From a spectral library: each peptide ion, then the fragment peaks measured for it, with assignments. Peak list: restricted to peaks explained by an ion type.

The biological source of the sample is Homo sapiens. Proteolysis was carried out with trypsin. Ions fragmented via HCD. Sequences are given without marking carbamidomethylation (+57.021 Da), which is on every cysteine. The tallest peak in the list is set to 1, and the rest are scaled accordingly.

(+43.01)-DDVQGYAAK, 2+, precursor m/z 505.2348
129.10 = 0.230 [y1-H2O+]
130.09 = 0.198 [y1-NH3+]
131.05 = 0.520 [a1+]
136.08 = 0.129 [immonium Y]
147.11 = 0.415 [y1+]
159.04 = 1.000 [b1+]
218.15 = 0.411 [y2+]
228.13 = 0.062 [internal VQ]
256.06 = 0.076 [b2-H2O+]
274.07 = 0.771 [b2+]
289.19 = 0.418 [y3+]
292.13 = 0.157 [internal GYA]
345.14 = 0.339 [a3+]
349.15 = 0.177 [internal QGY]
373.14 = 0.204 [b3+]
452.25 = 0.153 [y4+]
509.27 = 0.944 [y5+]
558.22 = 0.061 [b5+]
620.30 = 0.660 [y6-NH3+]
637.33 = 0.569 [y6+]
736.40 = 0.247 [y7+]
851.42 = 0.179 [y8+]
Estimated probability: 99%

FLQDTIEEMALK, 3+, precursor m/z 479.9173
101.07 = 0.194 [immonium Q]
102.06 = 0.428 [immonium E]
104.05 = 0.209 [immonium M]
120.08 = 1.000 [immonium F]
129.10 = 0.447 [y1-H2O+]
130.09 = 0.340 [y1-NH3+]
147.11 = 0.662 [y1+]
215.14 = 0.102 [internal TI]
233.17 = 0.494 [a2+]
242.15 = 0.155 [internal LQ]
242.19 = 0.120 [y2-H2O+]
244.09 = 0.228 [internal QD]
259.09 = 0.253 [internal EE]
260.20 = 0.469 [y2+]
261.16 = 0.271 [b2+]
327.13 = 0.268 [internal QDT-H2O]
331.23 = 0.408 [y3+]
332.13 = 0.113 [internal EMA]
345.14 = 0.131 [internal QDT]
357.18 = 0.115 [internal LQD]
372.12 = 0.374 [internal EEM-H2O]
389.22 = 0.123 [b3+]
390.13 = 0.135 [internal EEM]
461.17 = 0.118 [internal EEMA]
462.28 = 0.285 [y4+]
504.25 = 0.139 [b4+]
591.32 = 0.305 [y5+]
605.30 = 0.271 [b5+]
702.35 = 0.267 [y6-H2O+]
720.36 = 0.798 [y6+]
Estimated probability: 99%

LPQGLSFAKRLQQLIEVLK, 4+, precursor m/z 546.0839
101.07 = 0.188 [immonium Q]
120.08 = 0.850 [immonium F]
129.10 = 0.663 [y1-H2O+]
130.09 = 0.385 [y1-NH3+]
147.11 = 0.682 [y1+]
183.15 = 0.225 [a2+]
198.12 = 0.167 [internal PQ-CO]
201.12 = 0.693 [internal LS]
211.14 = 0.086 [b2+]
226.12 = 0.364 [internal PQ]
229.12 = 0.198 [internal EV]
260.19 = 0.261 [y2+]
283.14 = 0.158 [internal PQG]
359.26 = 0.089 [y3+]
488.30 = 0.211 [y4+]
517.81 = 0.714 [y18++++]
518.06 = 1.000 [y18++++ isotope]
529.34 = 0.191 [y13+++]
601.38 = 0.089 [y5+]
615.04 = 0.185 [y16+++]
615.37 = 0.309 [y16+++ isotope]
657.72 = 0.261 [y17+++]
690.07 = 0.609 [y18+++]
719.95 = 0.227 [y12++]
793.48 = 0.151 [y13++]
837.00 = 0.234 [y14++]
922.05 = 0.352 [y16++]
Estimated probability: 99%